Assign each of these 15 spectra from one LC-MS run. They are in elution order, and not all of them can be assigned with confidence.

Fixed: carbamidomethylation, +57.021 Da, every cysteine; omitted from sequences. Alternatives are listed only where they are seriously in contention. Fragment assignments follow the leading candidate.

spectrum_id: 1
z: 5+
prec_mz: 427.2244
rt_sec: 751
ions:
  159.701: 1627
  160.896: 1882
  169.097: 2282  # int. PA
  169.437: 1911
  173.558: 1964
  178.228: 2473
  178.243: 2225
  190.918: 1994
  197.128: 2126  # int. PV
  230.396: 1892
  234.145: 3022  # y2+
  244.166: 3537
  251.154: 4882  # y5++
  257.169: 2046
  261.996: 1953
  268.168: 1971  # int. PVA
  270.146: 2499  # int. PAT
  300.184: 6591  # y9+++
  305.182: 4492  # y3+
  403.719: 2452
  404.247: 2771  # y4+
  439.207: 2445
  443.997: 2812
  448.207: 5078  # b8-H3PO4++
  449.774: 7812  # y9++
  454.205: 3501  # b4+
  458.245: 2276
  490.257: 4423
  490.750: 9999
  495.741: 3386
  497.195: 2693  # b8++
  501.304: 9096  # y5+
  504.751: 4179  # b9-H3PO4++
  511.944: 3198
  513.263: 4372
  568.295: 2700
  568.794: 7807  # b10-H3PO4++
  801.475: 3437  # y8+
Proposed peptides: {"(-17.03)-QRADS(+79.97)RESLKPATKPVASK": 0.75, "(-17.03)-QRADSRES(+79.97)LKPATKPVASK": 0.25}
Protein's organism: Mus musculus

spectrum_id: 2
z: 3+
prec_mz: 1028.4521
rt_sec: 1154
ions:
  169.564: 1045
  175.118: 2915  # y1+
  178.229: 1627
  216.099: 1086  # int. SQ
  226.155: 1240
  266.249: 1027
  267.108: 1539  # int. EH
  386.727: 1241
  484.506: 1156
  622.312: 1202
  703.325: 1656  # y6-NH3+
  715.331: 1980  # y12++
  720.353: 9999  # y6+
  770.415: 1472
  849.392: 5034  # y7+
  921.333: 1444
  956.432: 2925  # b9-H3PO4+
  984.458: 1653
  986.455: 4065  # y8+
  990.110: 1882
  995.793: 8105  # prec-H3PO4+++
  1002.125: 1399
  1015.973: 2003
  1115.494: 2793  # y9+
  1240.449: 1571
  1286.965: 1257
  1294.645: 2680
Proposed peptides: {"SASQERS(+79.97)LDEGVSVEGEKEHEPHSSHR": 0.30, "SAS(+79.97)QERSLDEGVSVEGEKEHEPHSSHR": 0.30, "S(+79.97)ASQERSLDEGVSVEGEKEHEPHSSHR": 0.25}
Protein's organism: Mus musculus

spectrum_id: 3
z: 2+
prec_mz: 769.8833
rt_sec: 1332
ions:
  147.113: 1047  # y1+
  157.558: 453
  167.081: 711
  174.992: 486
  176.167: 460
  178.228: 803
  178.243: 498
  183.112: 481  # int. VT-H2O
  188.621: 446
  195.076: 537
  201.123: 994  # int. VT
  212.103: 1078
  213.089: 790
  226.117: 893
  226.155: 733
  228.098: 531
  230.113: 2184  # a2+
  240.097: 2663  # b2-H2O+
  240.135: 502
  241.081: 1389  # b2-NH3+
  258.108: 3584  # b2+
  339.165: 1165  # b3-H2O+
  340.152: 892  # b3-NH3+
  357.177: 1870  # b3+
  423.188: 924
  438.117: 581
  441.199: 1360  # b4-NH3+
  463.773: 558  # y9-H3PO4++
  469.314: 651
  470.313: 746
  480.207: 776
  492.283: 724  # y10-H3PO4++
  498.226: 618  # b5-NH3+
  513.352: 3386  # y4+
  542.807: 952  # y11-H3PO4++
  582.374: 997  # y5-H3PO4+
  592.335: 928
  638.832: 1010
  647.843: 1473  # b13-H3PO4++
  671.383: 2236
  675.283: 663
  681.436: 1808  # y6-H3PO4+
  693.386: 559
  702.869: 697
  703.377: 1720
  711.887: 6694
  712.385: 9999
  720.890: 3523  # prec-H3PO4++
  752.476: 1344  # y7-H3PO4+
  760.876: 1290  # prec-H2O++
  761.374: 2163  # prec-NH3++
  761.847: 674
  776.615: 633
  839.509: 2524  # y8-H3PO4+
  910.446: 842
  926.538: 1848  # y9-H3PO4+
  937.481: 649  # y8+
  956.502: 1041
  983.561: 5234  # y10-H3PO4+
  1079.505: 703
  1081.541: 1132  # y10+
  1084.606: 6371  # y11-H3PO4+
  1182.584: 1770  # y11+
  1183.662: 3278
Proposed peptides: {"QEVTGSSAVS(+79.97)PIRK": 0.99}
PTMs: phosphorylation on S10 | Share of listed intensity explained: 56% | Cleavages seen: 6 of 13 | Protein's organism: Mus musculus | Residues whose order the peaks leave open: Q1-E2, G5-S6, S7-S10, P11-R13

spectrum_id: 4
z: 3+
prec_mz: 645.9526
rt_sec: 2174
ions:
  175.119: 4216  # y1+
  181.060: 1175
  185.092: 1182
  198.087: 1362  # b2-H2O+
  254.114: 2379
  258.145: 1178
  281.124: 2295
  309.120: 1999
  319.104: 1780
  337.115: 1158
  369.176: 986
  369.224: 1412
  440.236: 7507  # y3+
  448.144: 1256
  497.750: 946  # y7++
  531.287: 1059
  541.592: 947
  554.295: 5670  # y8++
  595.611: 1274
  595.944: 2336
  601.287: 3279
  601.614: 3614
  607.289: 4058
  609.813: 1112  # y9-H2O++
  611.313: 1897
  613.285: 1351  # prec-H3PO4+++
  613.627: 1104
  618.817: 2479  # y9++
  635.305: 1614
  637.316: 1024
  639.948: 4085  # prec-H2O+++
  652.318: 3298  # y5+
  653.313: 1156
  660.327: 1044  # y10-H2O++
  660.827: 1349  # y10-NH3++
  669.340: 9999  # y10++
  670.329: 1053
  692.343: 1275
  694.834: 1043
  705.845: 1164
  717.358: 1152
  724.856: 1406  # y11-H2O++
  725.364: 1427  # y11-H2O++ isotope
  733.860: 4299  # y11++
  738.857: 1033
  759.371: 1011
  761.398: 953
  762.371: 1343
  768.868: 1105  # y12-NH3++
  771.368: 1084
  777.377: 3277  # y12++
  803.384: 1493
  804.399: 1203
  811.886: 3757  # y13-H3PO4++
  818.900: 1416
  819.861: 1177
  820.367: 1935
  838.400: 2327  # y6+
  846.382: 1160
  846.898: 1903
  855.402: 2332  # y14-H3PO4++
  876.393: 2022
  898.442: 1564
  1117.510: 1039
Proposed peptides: {"QSS(+79.97)SETELRWPDHQR": 0.80, "QS(+79.97)SSETELRWPDHQR": 0.15, "QSSS(+79.97)ETELRWPDHQR": 0.05}
Protein's organism: Mus musculus

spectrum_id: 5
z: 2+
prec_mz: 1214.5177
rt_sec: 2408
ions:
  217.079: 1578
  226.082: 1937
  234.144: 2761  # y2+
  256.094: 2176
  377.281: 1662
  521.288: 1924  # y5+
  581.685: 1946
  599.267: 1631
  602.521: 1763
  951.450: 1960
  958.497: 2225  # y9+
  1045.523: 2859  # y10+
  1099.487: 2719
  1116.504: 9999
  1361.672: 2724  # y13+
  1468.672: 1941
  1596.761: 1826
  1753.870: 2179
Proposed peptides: {"SSSADFGTFS(+79.97)TSQSHQTASTVSK": 0.15, "SS(+79.97)SADFGTFSTSQSHQTASTVSK": 0.15, "SSS(+79.97)ADFGTFSTSQSHQTASTVSK": 0.10, "S(+79.97)SSADFGTFSTSQSHQTASTVSK": 0.05}

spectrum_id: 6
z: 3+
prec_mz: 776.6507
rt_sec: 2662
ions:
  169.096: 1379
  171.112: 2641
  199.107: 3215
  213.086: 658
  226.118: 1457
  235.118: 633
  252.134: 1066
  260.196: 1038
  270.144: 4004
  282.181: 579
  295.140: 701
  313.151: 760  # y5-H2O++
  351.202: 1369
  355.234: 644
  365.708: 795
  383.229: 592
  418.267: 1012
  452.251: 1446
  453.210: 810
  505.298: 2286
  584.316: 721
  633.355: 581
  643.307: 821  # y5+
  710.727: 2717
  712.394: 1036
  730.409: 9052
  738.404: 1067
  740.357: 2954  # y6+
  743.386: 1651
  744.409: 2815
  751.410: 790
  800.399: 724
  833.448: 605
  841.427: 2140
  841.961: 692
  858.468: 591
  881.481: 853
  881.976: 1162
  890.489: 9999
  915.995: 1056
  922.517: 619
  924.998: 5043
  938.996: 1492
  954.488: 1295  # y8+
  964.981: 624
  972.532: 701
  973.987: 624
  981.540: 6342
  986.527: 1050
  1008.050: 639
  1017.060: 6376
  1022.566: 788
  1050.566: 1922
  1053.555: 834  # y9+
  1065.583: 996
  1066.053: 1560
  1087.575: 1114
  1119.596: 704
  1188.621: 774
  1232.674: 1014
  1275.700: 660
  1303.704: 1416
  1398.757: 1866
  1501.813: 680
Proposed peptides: {"GCDS(+79.97)PDPDTSYVLTPHTEEK": 0.30, "GCDSPDPDTSY(+79.97)VLTPHTEEK": 0.15, "GCDSPDPDTS(+79.97)YVLTPHTEEK": 0.10}

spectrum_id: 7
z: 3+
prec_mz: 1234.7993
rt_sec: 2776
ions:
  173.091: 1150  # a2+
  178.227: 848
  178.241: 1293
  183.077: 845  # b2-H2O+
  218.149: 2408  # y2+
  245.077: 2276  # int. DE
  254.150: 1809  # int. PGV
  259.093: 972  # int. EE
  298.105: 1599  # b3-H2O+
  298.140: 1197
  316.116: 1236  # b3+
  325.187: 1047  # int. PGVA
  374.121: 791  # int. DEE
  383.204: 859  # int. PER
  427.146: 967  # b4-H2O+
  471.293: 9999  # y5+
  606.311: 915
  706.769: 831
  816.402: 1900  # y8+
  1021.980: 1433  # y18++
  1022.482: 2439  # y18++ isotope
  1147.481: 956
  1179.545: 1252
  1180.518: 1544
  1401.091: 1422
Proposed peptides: {"EADEEDS(+79.97)DEETS(+79.97)YPERSEQEEELESEPGVAK": 0.20, "EADEEDSDEET(+79.97)S(+79.97)YPERSEQEEELESEPGVAK": 0.10, "EADEEDS(+79.97)DEET(+79.97)SYPERSEQEEELESEPGVAK": 0.10, "EADEEDS(+79.97)DEETSY(+79.97)PERSEQEEELESEPGVAK": 0.05}

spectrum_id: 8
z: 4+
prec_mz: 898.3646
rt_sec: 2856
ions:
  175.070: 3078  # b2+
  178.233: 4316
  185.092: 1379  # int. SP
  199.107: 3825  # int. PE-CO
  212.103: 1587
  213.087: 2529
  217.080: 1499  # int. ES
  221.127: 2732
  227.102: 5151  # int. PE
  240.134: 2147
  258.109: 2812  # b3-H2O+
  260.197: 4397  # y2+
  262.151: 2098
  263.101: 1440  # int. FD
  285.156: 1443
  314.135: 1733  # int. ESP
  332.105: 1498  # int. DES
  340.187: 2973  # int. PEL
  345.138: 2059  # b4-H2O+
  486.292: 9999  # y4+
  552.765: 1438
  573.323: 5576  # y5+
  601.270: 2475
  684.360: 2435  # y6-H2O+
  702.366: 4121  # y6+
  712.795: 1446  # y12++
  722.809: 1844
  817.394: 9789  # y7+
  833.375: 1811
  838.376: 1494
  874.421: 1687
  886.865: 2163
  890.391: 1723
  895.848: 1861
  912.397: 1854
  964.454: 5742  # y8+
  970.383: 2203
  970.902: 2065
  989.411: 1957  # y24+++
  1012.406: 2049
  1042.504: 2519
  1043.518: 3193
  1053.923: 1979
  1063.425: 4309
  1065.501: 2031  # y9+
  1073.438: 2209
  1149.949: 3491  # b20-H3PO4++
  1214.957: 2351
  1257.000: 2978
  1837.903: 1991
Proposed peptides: {"SSTSFDDDAGRRHS(+79.97)WHDEDDETFDESPELK": 0.35, "SSTS(+79.97)FDDDAGRRHSWHDEDDETFDESPELK": 0.25, "SST(+79.97)SFDDDAGRRHSWHDEDDETFDESPELK": 0.20, "S(+79.97)STSFDDDAGRRHSWHDEDDETFDESPELK": 0.05}
Protein's organism: Mus musculus

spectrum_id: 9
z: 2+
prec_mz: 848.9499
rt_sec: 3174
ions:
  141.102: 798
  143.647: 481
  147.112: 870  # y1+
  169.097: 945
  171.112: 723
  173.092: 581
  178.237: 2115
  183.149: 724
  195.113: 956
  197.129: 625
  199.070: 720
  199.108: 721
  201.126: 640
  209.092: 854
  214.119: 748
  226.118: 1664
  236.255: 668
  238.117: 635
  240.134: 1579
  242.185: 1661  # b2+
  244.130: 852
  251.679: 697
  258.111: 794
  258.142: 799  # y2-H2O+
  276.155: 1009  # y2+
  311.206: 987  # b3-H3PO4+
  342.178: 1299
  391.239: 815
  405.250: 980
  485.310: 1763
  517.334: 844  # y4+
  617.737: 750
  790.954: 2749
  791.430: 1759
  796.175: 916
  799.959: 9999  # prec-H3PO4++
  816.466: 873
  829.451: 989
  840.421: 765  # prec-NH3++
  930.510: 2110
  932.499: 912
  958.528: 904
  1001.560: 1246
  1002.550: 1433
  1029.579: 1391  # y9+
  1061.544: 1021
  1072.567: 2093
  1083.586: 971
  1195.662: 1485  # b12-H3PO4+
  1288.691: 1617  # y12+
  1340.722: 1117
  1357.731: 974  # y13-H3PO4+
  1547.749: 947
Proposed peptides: {"KIS(+79.97)GTTALQEALKEK": 0.90, "KISGTT(+79.97)ALQEALKEK": 0.05}
PTMs: phosphorylation on S3 | Share of listed intensity explained: 34% | Cleavages seen: 6 of 14 | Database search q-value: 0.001 | Residues whose order the peaks leave open: K1-I2, G4-T6, A7-A11, L12-K13

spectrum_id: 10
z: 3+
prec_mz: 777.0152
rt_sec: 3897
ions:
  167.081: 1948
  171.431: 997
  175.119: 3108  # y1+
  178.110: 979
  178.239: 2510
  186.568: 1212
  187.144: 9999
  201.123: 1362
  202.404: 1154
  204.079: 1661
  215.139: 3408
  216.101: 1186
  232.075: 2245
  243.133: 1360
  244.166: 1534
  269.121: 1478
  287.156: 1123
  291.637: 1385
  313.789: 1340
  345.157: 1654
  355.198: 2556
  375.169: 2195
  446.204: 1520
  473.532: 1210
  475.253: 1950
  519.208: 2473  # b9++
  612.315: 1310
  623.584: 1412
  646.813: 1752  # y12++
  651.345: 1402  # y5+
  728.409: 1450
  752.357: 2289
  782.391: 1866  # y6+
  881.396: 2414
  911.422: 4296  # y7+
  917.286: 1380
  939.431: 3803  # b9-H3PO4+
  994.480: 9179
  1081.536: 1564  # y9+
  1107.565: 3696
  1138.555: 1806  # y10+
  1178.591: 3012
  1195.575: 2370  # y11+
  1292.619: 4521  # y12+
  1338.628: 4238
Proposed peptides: {"RKDS(+79.97)NGPSDPGGGIEMSEFIR": 0.50, "RKDSNGPS(+79.97)DPGGGIEMSEFIR": 0.40}
Protein's organism: Mus musculus

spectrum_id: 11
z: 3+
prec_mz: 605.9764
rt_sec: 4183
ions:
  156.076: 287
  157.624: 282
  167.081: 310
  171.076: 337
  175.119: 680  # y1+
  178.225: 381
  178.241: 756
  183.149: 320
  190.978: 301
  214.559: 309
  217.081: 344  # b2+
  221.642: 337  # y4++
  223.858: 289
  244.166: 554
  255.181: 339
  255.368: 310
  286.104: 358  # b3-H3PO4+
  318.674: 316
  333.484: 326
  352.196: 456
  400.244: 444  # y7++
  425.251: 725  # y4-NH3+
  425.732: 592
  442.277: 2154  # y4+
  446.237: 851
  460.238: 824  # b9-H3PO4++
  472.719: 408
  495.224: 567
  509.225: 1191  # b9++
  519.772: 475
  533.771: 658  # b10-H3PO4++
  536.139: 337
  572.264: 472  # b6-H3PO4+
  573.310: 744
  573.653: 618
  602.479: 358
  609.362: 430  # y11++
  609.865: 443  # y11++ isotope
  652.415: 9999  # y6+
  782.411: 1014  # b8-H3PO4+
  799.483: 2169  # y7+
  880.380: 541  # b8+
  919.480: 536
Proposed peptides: {"TDS(+79.97)SKAPLHFPIPAVR": 0.65, "TDSS(+79.97)KAPLHFPIPAVR": 0.20, "T(+79.97)DSSKAPLHFPIPAVR": 0.10}
Protein's organism: Mus musculus

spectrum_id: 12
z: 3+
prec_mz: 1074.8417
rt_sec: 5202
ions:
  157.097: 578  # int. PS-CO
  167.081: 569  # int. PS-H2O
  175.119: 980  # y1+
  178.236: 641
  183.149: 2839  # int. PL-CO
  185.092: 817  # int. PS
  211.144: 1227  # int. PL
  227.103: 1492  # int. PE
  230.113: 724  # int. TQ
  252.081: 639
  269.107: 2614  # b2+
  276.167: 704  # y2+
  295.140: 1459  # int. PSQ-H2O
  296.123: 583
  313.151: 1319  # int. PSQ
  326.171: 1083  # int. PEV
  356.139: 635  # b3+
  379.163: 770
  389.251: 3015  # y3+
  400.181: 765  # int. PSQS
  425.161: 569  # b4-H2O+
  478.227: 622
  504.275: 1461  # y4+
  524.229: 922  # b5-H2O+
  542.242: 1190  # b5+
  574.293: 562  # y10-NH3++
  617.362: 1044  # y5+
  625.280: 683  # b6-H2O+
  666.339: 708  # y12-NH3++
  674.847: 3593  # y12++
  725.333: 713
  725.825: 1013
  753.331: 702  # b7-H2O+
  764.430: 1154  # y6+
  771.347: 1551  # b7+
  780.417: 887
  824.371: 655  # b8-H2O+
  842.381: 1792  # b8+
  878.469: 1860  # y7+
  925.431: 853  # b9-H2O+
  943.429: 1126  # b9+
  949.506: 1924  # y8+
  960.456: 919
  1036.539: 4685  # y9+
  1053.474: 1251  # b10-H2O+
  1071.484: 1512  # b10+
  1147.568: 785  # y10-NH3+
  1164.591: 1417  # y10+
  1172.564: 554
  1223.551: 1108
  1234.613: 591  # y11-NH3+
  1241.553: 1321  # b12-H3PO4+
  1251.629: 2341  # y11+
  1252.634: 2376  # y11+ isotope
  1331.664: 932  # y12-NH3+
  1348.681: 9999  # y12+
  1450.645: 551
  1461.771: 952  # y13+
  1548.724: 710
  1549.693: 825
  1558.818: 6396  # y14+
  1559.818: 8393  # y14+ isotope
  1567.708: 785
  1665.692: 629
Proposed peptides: {"MHSSVTQATQTS(+79.97)PEVPLPSQSANFLDITR": 0.85, "MHSSVTQATQT(+79.97)SPEVPLPSQSANFLDITR": 0.10}
PTMs: phosphorylation on S12 | Share of listed intensity explained: 88% | Cleavages seen: 21 of 28 | Protein's organism: Mus musculus | Residues whose order the peaks leave open: M1-H2, S4-V5, T6-Q7, T11-V15

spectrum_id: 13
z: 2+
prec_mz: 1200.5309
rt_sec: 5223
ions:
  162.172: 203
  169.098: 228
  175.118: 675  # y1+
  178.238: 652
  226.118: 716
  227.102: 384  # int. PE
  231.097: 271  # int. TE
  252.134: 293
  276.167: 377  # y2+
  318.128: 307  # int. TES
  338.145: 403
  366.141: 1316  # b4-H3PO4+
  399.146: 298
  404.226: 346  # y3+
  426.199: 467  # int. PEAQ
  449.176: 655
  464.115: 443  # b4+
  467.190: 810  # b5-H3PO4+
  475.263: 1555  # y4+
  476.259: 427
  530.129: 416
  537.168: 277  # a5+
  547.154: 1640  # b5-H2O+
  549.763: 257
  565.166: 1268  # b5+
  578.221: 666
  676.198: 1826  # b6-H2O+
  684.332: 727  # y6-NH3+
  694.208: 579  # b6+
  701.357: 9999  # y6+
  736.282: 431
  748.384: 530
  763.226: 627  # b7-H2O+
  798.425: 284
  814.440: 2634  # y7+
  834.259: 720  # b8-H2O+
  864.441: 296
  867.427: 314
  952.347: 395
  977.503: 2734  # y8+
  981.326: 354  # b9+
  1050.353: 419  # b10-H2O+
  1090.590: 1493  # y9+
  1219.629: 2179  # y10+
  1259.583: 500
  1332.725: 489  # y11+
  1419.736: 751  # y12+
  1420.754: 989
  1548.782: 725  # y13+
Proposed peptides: {"(-17.03)-QNS(+79.97)ATESAESIEIYIPEAQTR": 0.98}
PTMs: cyclisation to pyroglutamate on the N-terminus and phosphorylation on S3 | Share of listed intensity explained: 80% | Cleavages seen: 15 of 20 | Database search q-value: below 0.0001 | Protein's organism: Mus musculus | Residues whose order the peaks leave open: Q1-A4, S7-A8, P16-E17

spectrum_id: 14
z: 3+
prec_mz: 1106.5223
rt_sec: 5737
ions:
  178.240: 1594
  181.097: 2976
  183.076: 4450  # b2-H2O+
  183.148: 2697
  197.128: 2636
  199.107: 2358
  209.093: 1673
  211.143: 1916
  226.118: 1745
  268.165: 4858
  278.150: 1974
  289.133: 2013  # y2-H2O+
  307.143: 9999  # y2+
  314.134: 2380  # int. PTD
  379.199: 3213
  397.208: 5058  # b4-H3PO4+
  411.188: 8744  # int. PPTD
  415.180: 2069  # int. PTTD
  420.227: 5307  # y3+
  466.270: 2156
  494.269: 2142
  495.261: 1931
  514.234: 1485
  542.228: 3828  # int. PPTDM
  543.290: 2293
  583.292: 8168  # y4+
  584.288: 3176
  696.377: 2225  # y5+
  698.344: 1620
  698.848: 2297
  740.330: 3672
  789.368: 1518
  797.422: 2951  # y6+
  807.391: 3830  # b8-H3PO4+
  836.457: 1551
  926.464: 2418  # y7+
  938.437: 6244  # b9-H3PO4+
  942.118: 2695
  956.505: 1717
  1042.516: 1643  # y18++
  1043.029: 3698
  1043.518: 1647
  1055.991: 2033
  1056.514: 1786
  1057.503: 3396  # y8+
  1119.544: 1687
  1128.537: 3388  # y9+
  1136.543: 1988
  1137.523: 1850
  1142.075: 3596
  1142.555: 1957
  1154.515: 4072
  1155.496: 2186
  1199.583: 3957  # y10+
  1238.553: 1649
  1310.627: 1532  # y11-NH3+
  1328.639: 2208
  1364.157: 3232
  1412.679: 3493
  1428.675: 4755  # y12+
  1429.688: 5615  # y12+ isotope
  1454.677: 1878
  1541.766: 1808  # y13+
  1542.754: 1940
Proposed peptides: {"(+42.01)-SALT(+79.97)PPTDMPTPTTDKITQAAMETIYLCK": 0.85, "(+42.01)-S(+79.97)ALTPPTDMPTPTTDKITQAAMETIYLCK": 0.10}
PTMs: acetylation on the N-terminus and phosphorylation on T4 | Share of listed intensity explained: 50% | Cleavages seen: 12 of 28 | Residues whose order the peaks leave open: S1-T11, P12-K16, T18-Q19, C28-K29

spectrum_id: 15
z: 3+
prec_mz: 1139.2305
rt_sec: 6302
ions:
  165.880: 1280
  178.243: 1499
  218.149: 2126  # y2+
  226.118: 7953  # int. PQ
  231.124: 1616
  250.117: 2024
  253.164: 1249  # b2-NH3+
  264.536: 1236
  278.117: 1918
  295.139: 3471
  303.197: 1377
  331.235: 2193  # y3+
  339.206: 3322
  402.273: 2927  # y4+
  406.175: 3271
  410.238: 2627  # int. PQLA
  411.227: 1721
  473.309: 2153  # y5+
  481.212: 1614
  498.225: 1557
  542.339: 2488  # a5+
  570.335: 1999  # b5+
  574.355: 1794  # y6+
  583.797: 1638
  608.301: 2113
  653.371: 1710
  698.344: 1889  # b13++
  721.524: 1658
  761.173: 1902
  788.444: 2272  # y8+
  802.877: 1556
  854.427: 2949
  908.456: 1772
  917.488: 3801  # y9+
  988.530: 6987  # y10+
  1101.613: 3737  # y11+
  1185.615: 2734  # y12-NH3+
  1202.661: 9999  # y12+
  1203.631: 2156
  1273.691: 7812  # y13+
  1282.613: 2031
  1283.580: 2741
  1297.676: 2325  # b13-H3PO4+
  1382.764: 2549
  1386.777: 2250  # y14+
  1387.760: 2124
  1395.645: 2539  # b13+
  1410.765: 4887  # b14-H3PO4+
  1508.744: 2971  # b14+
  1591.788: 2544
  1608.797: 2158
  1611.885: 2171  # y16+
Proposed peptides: {"RLSNVS(+79.97)SSGSINLLES(+79.97)PQLATLAEDVTAALAK": 0.25, "RLSNVSSSGS(+79.97)INLLES(+79.97)PQLATLAEDVTAALAK": 0.25, "RLSNVSSS(+79.97)GSINLLES(+79.97)PQLATLAEDVTAALAK": 0.25, "RLSNVSS(+79.97)SGSINLLES(+79.97)PQLATLAEDVTAALAK": 0.25}
Protein's organism: Mus musculus

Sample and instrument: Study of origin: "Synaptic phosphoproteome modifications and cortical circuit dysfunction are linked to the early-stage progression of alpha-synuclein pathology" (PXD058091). The specimen is from Mus musculus. Cleaved with trypsin. Instrument: Orbitrap Fusion Lumos; fragmentation: HCD.